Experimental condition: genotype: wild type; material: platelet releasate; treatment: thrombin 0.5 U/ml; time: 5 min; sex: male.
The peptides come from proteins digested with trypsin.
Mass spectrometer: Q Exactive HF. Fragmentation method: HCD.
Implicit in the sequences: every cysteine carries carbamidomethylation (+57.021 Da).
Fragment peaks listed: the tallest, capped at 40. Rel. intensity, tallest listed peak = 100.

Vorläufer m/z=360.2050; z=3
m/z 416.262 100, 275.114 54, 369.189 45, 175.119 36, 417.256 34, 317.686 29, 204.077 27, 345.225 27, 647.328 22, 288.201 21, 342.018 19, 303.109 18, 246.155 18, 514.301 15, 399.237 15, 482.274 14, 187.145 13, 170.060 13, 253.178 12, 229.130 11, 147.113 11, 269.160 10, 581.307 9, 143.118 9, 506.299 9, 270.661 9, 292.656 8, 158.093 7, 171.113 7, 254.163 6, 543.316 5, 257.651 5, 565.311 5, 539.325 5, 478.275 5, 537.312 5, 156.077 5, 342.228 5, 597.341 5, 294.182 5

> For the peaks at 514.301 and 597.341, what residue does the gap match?
Gap: 83.040 | Match: threonine (T) with dehydration | Residue mass: 83.037

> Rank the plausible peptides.
RPDIT(-18.01)PELR
Chance of being right: 0.90

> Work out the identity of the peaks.
369.189 (b3); 175.119 (y1); 288.201 (y2); 514.301 (y4); 399.237 (y3-H2O); 482.274 (b4); 158.093 (y1-NH3); 254.163 (b2); 257.651 (y4^2); 565.311 (b5); 597.341 (y5); 294.182 (int IT(-18.01)P)

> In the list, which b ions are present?
b2, b3, b4 and b5.

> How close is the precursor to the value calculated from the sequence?
Referenced to the computed m/z of 360.2050, the error is +0.1 ppm.